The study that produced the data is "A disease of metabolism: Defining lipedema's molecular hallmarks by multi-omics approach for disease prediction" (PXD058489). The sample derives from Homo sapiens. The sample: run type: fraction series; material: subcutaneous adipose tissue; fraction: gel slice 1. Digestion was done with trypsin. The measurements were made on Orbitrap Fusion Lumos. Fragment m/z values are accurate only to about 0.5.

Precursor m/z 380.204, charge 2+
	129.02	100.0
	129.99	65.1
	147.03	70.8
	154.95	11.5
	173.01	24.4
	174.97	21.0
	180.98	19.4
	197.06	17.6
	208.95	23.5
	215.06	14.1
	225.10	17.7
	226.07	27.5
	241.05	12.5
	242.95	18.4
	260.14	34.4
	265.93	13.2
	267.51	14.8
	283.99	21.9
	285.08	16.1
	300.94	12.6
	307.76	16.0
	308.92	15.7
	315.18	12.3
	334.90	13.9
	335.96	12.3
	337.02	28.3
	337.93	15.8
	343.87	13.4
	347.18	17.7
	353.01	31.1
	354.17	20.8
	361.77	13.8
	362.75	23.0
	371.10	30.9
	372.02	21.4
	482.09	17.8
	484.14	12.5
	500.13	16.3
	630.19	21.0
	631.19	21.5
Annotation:
147.03 → y1
260.14 → y2
631.19 → y6
315.18 → b3
500.13 → b5
129.02 → y1-H2O
482.09 → b5-H2O
371.10 → parent-H2O++
What it could be:
1) QGEANLK - 45%
2) QGANEIK - 15%
The fragments do not clearly separate these candidates.
Measured neutral mass: 758.393 Da